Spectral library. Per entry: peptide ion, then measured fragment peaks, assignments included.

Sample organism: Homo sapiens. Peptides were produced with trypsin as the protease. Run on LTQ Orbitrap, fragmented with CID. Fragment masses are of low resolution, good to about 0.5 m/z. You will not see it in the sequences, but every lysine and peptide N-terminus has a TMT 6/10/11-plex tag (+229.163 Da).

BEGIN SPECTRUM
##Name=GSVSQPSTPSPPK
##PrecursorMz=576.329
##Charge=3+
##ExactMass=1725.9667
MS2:
268.17, 200
285.71, 1705 y3++
368.81, 387
376.14, 149
377.82, 2932 y5++
393.23, 179
428.18, 641
456.23, 137
464.41, 123
469.25, 119
470.07, 136
473.29, 316
478.35, 2368 b8-H2O++
487.33, 263 b8++
511.32, 137
520.39, 928 y8++
526.88, 156
555.44, 4666
556.67, 157
558.44, 340
561.41, 317
564.37, 10000
565.65, 331
570.27, 769
571.30, 105
657.25, 102
688.30, 1137 b5
689.47, 233 b5 13C
754.39, 1777 y5
755.52, 601 y5 13C
872.45, 246 b7
973.43, 1688 b8
974.61, 759 b8 13C
1157.49, 175 b10
1158.51, 114 b10 13C
END SPECTRUM
Chance of being right: 99%